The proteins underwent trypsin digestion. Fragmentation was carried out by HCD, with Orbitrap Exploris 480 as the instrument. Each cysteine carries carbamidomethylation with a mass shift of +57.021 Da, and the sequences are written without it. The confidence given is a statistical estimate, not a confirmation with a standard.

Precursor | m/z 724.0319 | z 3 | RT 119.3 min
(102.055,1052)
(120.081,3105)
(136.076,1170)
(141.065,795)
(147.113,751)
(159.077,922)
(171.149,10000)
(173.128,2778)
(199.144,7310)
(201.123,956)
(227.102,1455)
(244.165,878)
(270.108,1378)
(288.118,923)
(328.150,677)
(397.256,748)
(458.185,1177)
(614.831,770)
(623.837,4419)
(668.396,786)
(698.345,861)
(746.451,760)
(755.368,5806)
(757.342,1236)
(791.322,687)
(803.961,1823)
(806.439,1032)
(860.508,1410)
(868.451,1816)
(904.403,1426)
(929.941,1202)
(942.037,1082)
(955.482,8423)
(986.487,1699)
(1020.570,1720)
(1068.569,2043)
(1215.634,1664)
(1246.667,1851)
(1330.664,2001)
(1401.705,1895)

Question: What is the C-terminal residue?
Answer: It is lysine (K).

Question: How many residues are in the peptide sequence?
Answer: 21 residues in total.

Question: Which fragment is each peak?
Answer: y1 147.113, y3 397.256, y6 698.345, y7 755.368, y8 868.451, y10 1068.569, y12 1330.664, y13 1401.705, y18++ 929.941, y19++ 986.487, b2 199.144, b10 955.482, b12 1215.634, a2 171.149, internal-IS-CO 173.128, internal-IS 201.123, immonium F 120.081

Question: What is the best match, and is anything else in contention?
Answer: VVLGGDDLADFISLGADDHIK
Conf.: 90%

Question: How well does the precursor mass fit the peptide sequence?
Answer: Theoretical m/z 724.0391; mass error -9.9 ppm.

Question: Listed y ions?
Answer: y1, y3, y6, y7, y8, y10, y12, y13, y18 and y19.